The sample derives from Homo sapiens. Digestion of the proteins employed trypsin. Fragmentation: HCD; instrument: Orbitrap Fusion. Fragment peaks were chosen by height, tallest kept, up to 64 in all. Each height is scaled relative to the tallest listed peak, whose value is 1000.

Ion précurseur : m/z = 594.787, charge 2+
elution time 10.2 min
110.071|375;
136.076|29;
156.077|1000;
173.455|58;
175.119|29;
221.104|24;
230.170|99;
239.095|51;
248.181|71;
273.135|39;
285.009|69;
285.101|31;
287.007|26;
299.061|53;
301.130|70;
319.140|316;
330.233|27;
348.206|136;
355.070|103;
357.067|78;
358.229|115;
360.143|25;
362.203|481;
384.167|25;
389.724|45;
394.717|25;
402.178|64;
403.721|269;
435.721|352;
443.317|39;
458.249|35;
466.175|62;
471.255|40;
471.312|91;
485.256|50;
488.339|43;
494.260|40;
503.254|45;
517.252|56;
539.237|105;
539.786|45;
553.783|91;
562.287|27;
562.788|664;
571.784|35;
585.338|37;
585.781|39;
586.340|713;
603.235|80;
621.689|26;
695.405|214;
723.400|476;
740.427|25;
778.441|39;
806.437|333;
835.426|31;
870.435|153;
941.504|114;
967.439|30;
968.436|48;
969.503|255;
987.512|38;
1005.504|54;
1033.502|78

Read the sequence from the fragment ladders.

The 2+ precursor at m/z 594.787 corresponds to a neutral mass of 1187.559 Da.

The y-ion series, read from the C-terminus, with a start of 19.018 (water plus a proton):
y1 156.077: +137.059 = H
y2 319.140: +163.063 = Y
y3 466.175: +147.035 = M(+15.99)
y4 603.235: +137.060 = H
Final y -> MH+: 585.33 = residues left unassigned

b series, read from the N-terminus, beginning at a proton (1.007):
b1 358.229: +357.222 = Q with the terminal +229.16
b2 471.312: +113.083 = L/I
b3 586.340: +115.028 = D
b4 723.400: +137.060 = H
b5 870.435: +147.035 = M(+15.99)
b6 1033.502: +163.067 = Y
Subtract the last b ion from the whole peptide (MH+, less water): 137.05 = H

Sequence matched: [+229.1629]-QIDHM[+15.9949]YH (theoretical mass 1187.560 Da). Caveat: nothing in these steps tells L from I.

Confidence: secure
Explained peaks: {"110.07": "imm H", "136.08": "imm Y", "156.08": "y_1+", "230.17": "intact tag", "285.10": "int(HM[+15.9949])", "301.13": "y_2-H2O+", "319.14": "y_2+", "330.23": "a_1+", "358.23": "b_1+", "362.20": "b_4++", "402.18": "y_3-CH4SO+", "435.72": "b_5++", "443.32": "a_2+", "466.18": "y_3+", "471.31": "b_2+", "517.25": "b_6++", "539.24": "y_4-CH4SO+", "562.79": "parent-CH4SO++", "585.78": "parent-H2O++", "586.34": "b_3+", "603.24": "y_4+", "695.41": "a_4+", "723.40": "b_4+", "806.44": "b_5-CH4SO+", "870.44": "b_5+", "969.50": "b_6-CH4SO+", "1005.50": "a_6+", "1033.50": "b_6+"}